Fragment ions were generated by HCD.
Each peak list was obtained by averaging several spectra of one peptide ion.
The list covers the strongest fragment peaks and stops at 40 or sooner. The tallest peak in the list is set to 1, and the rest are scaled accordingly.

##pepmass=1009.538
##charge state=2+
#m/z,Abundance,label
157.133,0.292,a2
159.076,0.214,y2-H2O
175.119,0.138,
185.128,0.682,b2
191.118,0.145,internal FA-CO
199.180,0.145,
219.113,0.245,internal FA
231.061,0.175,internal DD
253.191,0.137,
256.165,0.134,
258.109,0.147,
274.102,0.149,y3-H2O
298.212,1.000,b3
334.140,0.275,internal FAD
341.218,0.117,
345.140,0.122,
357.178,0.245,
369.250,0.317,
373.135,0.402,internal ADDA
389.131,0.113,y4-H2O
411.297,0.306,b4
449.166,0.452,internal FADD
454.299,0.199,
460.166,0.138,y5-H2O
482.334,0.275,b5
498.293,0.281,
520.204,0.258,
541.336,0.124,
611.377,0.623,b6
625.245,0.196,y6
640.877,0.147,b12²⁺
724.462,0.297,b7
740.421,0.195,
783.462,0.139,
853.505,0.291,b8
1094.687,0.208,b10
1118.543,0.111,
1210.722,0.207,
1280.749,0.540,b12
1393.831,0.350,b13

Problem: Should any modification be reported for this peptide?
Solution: No, there is none to report.

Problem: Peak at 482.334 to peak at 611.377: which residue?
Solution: The separation is 129.043, consistent with glutamate (E) at residue mass 129.043.

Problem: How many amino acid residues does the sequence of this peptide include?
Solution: The peptide is 19 residues long.

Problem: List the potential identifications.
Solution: ALILAELEKLDALFADDAS, 99%

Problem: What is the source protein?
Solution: Uncharacterized protein YqcC (yqcC, Q46919), residues 91 to 109.

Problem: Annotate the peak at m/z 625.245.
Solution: m/z 625.245 is due to y6, that is, the last 6 residues (FADDAS), charge 1+.

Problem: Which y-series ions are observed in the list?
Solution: y6.

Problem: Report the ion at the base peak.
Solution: The ion b3 accounts for m/z 298.212: the first 3 residues (ALI), charge 1+.